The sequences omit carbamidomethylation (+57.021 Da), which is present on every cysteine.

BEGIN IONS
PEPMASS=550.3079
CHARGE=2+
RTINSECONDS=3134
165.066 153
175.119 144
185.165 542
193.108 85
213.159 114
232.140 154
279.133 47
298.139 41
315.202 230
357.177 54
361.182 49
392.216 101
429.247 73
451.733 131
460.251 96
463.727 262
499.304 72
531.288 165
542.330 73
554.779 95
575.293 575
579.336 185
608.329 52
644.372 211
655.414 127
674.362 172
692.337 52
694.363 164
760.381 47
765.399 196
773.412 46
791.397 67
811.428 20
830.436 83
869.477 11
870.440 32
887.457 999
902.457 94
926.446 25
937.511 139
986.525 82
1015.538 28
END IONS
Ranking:
* LVGGELAVEGR | 99%
Modifications: none
Monoisotopic mass: 1098.6033 Da
Precursor mass error: -1.9 ppm
Intensity explained: 45%
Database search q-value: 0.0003
Protein: Galectin-3-binding protein A (LOC106613533, A0A1S3T456)
Location: 29-39
Neutral mass: 1098.601 Da
Order taken from the database: none
Annotated peaks: y1 175.119 | a2 185.165 | b2 213.159 | y2 232.140 | internal-GGEL 357.177 | y3 361.182 | y4 460.251 | y5 531.288 | y6 644.372 | y7 773.412 | y8 830.436 | y9 887.457 | y10 986.525

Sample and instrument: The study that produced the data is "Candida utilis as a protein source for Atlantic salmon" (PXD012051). Derived from Salmo salar. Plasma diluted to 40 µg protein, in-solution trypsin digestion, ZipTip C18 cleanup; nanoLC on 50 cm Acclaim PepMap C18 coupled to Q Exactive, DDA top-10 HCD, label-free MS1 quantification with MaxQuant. Digestion protease: trypsin. The instrument used was Q Exactive.